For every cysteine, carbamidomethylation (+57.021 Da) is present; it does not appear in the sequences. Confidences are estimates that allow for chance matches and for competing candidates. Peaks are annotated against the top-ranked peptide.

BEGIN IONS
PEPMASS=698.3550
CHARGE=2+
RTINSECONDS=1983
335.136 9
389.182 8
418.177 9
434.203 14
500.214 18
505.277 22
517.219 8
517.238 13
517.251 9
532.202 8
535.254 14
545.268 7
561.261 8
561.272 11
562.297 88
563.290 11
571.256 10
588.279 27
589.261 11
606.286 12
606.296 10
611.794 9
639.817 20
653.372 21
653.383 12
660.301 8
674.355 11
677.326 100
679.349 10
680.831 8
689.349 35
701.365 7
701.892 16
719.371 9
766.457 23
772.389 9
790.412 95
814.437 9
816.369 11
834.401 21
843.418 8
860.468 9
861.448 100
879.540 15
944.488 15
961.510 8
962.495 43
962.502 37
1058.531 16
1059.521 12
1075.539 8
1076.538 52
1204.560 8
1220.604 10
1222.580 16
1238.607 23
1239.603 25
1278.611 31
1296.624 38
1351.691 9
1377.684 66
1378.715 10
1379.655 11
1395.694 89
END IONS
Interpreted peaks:
335.136 int. GYN
434.203 b4
505.277 y4
517.238 b5-H2O
535.254 b5
545.268 y5-NH3
562.297 y5
588.279 b6-H2O
589.261 b6-NH3
606.286 b6
611.794 y11-NH3 2+
639.817 y12-H2O 2+
660.301 y6-NH3
677.326 y6
689.349 precursor-H2O 2+
701.365 b7-H2O
719.371 b7
790.412 y7
834.401 b8
861.448 y8
944.488 y9-H2O
962.495 y9
1058.531 y10-H2O
1059.521 y10-NH3
1076.538 y10
1222.580 y11-NH3
1239.603 y11
1278.611 y12-H2O
1296.624 y12
1395.694 precursor
Shortlist:
1) VGYNTAIN[+0.9840]GPFNK	very high
Mods: deamidation on N8
Elemental formula: C63H94N16O20
Precursor mass error: +8.9 ppm
Bonds covered: 9 of 12
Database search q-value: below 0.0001
Measured neutral mass: 1394.695 Da

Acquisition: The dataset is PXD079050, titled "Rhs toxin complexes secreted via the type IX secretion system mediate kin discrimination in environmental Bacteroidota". The sample comes from Chryseobacterium nematophagum. The sample: material: culture supernatant (secreted proteins); genotype: wild type; time: overnight culture; extract: TCA precipitation. Protease: trypsin. The instrument was timsTOF HT.